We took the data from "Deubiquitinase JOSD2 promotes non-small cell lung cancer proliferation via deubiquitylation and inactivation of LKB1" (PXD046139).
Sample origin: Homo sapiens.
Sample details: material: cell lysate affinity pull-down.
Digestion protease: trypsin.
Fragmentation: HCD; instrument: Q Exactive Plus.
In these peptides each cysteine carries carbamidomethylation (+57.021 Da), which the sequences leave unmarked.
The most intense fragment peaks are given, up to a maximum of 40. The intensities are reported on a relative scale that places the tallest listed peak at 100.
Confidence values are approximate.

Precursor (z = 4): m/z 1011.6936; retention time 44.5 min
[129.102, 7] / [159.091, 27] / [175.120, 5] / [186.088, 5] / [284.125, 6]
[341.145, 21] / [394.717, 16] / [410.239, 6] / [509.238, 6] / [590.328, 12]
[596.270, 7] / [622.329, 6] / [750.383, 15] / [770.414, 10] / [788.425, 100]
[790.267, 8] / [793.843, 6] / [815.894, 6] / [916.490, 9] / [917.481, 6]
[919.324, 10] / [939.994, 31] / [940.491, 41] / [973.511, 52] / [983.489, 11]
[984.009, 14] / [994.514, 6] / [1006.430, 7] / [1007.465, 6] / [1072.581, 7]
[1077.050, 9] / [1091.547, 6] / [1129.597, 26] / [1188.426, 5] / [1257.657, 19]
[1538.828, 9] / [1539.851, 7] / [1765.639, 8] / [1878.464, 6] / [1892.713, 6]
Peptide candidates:
- AETEDEDEGTEGEDEGAQWSPQDPALQGVGQPTGTGSIR, good, 90%
Calculated mass: 4042.7424 Da
Explained intensity: 79%
Bond coverage: 14 of 38
Fragment assignments: 159.09 imm. W; 175.12 y1; 186.09 internal-QG; 284.13 b3-H2O; 341.15 internal-PQD; 394.72 y8²⁺; 410.24 internal-PALQ; 509.24 internal-PQDPA; 590.33 y6; 770.41 y8-H2O; 788.43 y8; 790.27 b7; 916.49 y9; 919.32 b8; 939.99 y19²⁺; 940.49 y19²⁺+i; 973.51 y10; 983.49 y20²⁺; 1072.58 y11; 1129.60 y12; 1188.43 b11-H2O; 1257.66 y13; 1538.83 y16; 1892.71 b18